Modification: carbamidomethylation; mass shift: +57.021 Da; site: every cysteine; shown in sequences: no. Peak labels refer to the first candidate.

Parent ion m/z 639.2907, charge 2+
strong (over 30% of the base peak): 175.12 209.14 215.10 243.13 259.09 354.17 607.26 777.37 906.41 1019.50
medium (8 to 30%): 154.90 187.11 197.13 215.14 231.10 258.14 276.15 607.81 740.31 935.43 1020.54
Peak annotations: 276.15 = y2 +EK, 607.26 = y5 +SED, 777.37 = y7 +GI, 906.41 = y8 +E, 1019.50 = y9 +L, 259.09 = b2 +EE, 258.14 = y2-H2O, 354.17 = b3-H2O, 231.10 = a2, 215.14 = int EL-CO, 243.13 = int EL
Putative peptide: EELEGISEDEK
Confidence: confident
Modifications: none | Elemental formula: C52H84N12O25 | Monoisotopic mass: 1276.5671 Da | Error: -0.2 ppm | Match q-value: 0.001 | Neutral mass: 1276.567 Da | Order not shown by the fragments: G5-I6, S7-D9, E10-K11

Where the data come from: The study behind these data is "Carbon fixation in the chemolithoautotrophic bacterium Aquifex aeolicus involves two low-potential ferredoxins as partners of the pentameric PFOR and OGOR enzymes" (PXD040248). The sample comes from Aquifex aeolicus. Shotgun proteomic profiling of the chemolithoautotrophic hyperthermophile Aquifex aeolicus grown on hydrogen, thiosulfate and CO2, to check which carbon fixation enzymes (reverse TCA cycle, putative Wood-Ljungdahl-like pathway) are produced. These two runs are duplicate total-protein extracts prepared with the S-Trap method; there is no experimental contrast. Experimental condition: strain: VF5; material: cells; medium: SME mineral medium with thiosulfate under H2/CO2; time: late exponential phase; extract: total protein extract (5% SDS), S-Trap digestion. The peptides come from proteins digested with trypsin. Instrument: Q Exactive; fragmentation: HCD.